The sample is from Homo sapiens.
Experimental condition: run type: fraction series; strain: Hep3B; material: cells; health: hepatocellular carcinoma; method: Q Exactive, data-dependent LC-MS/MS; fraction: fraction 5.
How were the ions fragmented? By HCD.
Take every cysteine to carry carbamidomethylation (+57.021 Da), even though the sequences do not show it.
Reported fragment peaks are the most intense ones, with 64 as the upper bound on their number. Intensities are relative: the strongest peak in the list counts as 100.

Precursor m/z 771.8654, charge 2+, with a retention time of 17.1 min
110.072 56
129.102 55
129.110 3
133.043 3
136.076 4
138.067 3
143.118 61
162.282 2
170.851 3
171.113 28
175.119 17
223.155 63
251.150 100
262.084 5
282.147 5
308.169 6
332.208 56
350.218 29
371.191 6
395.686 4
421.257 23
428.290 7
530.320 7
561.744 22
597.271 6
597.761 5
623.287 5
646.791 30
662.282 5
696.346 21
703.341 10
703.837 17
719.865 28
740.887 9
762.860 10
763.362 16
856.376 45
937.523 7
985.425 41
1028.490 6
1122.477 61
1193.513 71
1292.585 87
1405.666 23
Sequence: HLVAHECPNYFR
Estimated confidence: confident, 99%
Calculated mass: 1541.7198 Da; Precursor error: -2.3 ppm; Protein's organism: Homo sapiens; Measured neutral mass: 1541.716 Da; Stretches of unproven order: P8-F11
Annotated peaks: 110.072 imm. H, 133.043 imm. C(cam), 136.076 imm. Y, 143.118 int(VA-CO), 171.113 int(VA), 175.119 y1, 223.155 a2, 251.150 b2, 308.169 int(VAH), 332.208 b3-H2O, 350.218 b3, 421.257 b4, 561.744 y8^2, 646.791 y10^2, 696.346 y5, 703.341 y11^2, 762.860 parent-H2O^2, 763.362 parent-NH3^2, 856.376 y6, 985.425 y7, 1122.477 y8, 1193.513 y9, 1292.585 y10, 1405.666 y11